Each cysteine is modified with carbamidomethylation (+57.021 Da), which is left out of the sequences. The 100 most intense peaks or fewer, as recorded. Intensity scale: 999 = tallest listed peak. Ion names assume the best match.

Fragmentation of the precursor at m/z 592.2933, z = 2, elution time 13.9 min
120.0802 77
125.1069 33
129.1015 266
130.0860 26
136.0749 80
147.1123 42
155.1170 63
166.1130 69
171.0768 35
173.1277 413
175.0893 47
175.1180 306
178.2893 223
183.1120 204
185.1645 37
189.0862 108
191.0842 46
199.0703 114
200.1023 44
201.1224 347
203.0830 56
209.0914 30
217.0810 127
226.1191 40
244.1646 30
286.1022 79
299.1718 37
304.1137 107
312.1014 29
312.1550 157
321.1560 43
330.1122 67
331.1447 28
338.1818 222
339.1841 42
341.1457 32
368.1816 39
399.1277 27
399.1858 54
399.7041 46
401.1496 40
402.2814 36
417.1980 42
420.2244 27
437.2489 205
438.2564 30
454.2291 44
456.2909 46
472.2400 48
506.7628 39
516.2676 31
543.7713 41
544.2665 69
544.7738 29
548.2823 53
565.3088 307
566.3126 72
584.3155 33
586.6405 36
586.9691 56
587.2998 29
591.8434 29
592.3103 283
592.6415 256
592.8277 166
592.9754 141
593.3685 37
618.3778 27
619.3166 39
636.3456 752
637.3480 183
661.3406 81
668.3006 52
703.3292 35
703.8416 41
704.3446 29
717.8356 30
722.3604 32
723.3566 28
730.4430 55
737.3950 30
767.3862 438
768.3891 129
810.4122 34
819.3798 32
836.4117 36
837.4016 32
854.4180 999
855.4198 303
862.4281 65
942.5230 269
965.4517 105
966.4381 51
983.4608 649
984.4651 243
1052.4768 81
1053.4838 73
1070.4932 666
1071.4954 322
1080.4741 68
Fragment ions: y(1) +R at 175.12, y(2) +Y at 338.18, y(3) +V at 437.25, y(4) +Q at 565.31, y(5) +A at 636.35, y(6) +M at 767.39, y(7) +S at 854.42, y(8) +E at 983.46, y(9) +S at 1070.49, b(2) +LS at 201.12, b(4) +ES at 417.20, y(2)-NH3 at 321.16, y(3)-NH3 at 420.22, y(4)-NH3 at 548.28, y(5)-NH3 at 619.32, y(7)-H2O at 836.41, y(8)-H2O at 965.45, y(8)-NH3 at 966.44, y(9)-H2O at 1052.48, b(2)-H2O at 183.11, b(3)-H2O at 312.16, b(4)-H2O at 399.19, a(2) at 173.13, int MA-CO at 175.09, int SE-CO at 189.09, int SE-H2O at 199.07, int AQ at 200.10, int MA at 203.08, int SE at 217.08, int SES-H2O at 286.10, int AQV at 299.17, int SES at 304.11, int MAQ at 331.14, Imm-Y at 136.07, y(2) 13C at 339.18, y(3) 13C at 438.26, y(4) 13C at 566.31, y(5) 13C at 637.35, y(6) 13C at 768.39, y(7) 13C at 855.42, y(8) 13C at 984.47, y(9)-H2O 13C at 1053.48, y(9) 13C at 1071.50
Best candidate: LSESMAQVYR
How sure: firm, 99%
Modified residues: none
Chemical formula: C50H82N14O17S
Calculated monoisotopic mass: 1182.5703 Da
Precursor mass error: +1.5 ppm
Protein match: Tudor domain-containing protein 6 (Tdrd6, P61407)
Position in protein: 278-287
Protein's organism: Mus musculus
Order not shown by the fragments: none

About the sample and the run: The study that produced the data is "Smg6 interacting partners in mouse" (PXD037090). The sample was obtained from Mus musculus. Conditions of this sample: material: chromatoid body from testis; genotype: Smg6 germ-cell conditional knockout (Ngn3-Cre); extract: DDX4 immunoprecipitation (chromatoid body isolation). enzyme=trypsin. The fragmentation method was HCD, and the measurements were made on LTQ Orbitrap Elite.